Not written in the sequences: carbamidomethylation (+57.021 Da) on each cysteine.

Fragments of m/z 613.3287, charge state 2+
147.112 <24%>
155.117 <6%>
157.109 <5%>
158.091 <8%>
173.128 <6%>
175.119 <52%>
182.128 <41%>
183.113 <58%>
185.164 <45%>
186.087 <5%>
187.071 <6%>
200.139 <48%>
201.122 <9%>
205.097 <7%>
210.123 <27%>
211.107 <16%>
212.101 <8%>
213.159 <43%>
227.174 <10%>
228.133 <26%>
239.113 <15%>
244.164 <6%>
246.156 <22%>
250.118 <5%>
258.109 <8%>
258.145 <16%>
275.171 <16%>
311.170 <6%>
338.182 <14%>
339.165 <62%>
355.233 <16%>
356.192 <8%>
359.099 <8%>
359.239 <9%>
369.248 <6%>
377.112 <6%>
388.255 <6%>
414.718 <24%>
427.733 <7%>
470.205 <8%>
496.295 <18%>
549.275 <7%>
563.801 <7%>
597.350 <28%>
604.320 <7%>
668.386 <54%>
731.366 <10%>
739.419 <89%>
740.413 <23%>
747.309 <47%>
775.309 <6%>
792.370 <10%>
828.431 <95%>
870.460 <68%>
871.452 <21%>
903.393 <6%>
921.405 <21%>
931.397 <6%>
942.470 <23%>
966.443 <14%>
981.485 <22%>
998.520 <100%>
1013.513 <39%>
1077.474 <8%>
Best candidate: QVQMAATHIAR, 0.99
Chemical formula: C51H88N18O15S; Explained intensity: 49%; Bonds covered: 9 of 10; Protein: Transcription initiation factor IIB (GTF2B, Q00403); Protein positions: 227-237; Measured neutral mass: 1224.643 Da; Order not fixed by the main ion series: Q1-V2
Ion assignments: 157.109: y_1-H2O | 158.091: y_1-NH3 | 175.119: y_1 | 200.139: a_2 | 210.123: b_2-H2O | 211.107: b_2-NH3 | 228.133: b_2 | 239.113: int. TH | 246.156: y_2 | 338.182: b_3-H2O | 339.165: b_3-NH3 | 356.192: b_3 | 359.239: y_3 | 470.205: b_4-NH3 | 496.295: y_4 | 597.350: y_5 | 604.320: p-H2O²⁺ | 668.386: y_6 | 739.419: y_7 | 870.460: y_8 | 981.485: y_9-NH3 | 998.520: y_9

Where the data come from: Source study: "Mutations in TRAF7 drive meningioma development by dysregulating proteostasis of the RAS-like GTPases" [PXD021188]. The analysed material came from Homo sapiens. Recorded for this sample: material: primary meningeal cells; extract: tryptic digest, total proteome. Enzyme: trypsin. Note that the instrument was Q Exactive HF.